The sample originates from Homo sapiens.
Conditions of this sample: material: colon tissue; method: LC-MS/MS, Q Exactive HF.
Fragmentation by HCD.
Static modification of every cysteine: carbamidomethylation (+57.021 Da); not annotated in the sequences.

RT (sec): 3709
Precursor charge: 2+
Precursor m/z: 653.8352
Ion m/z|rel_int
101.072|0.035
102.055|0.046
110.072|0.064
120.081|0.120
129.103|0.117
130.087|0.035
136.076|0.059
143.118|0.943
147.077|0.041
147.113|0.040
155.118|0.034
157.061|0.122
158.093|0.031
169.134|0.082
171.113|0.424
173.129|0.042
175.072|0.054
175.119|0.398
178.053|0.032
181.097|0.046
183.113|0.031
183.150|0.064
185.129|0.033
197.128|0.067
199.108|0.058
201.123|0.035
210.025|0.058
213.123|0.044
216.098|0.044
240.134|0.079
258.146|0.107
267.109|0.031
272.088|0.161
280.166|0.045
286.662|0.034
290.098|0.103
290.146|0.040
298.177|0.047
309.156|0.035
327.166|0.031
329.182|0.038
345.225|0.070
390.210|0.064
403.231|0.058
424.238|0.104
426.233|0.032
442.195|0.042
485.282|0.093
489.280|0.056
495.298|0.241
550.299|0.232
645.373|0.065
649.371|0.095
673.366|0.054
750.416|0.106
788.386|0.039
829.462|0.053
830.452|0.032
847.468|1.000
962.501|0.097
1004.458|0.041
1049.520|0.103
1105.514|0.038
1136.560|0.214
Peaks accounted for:
y7: 847.468
a2: 143.118
b2: 171.113
y1: 175.119
y4: 550.299
y10: 1136.560
int SSD-H2O: 272.088
int SS-H2O: 157.061
imm(F): 120.081
b3: 258.146
y6: 750.416
y7(2+): 424.238
y9: 1049.520
int SSD: 290.098
y8: 962.501
y5: 649.371
b3-H2O: 240.134
int PT: 199.108
y3: 403.231
int SS: 175.072
y7-H2O: 829.462
int PTV: 298.177
int PT-H2O: 181.097
int PTV-H2O: 280.166
int IS-CO: 173.129
b5-H2O: 442.195
int SS-CO: 147.077
y2: 290.146
int IS: 201.123
int IS-H2O: 183.113
b4-H2O: 327.166
y1-NH3: 158.093
Candidate sequences:
  GISSDPTVFLDR (0.99)
Mods: none
Molecular formula: C57H91N15O20
Calculated mass: 1305.6565 Da
Precursor error: -0.5 ppm
Cleavages seen: 10 of 11
Observed mass: 1305.656 Da
Order not fixed by the main ion series: G1-I2